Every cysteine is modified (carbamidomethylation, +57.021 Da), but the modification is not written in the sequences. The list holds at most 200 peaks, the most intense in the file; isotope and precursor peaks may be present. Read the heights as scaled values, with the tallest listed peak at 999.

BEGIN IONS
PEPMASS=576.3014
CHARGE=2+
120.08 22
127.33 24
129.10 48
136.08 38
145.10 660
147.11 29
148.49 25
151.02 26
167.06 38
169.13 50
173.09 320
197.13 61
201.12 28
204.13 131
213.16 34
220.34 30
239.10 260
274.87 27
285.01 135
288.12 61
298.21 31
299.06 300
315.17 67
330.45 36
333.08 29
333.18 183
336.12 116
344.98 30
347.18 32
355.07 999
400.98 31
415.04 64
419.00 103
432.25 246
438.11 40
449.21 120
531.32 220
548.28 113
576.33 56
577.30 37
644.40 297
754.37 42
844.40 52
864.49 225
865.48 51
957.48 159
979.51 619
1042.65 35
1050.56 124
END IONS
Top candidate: TADGYIVVEGK, probability 99%
Mods: none
Molecular formula: C51H82N12O18
Calculated mass: 1150.5870 Da
Share of listed intensity explained: 52%
Bonds covered: 8 of 10
Neutral mass: 1150.588 Da
Order not fixed by the main ion series: T1-A2, G4-Y5
Peak assignments:
* 129.10 = y1-H2O
* 136.08 = imm. Y
* 145.10 = a2
* 147.11 = y1
* 173.09 = b2
* 204.13 = y2
* 213.16 = int IV
* 288.12 = b3
* 315.17 = y3-H2O
* 333.18 = y3
* 336.12 = int DGY
* 432.25 = y4
* 449.21 = int DGYI
* 531.32 = y5
* 644.40 = y6
* 864.49 = y8
* 979.51 = y9

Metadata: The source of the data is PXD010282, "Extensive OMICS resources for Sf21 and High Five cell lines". Species listed for the study: Spodoptera frugiperda and Trichoplusia ni. Digestion protease: trypsin. The software merged each recognised isotope cluster into one peak at charge 1.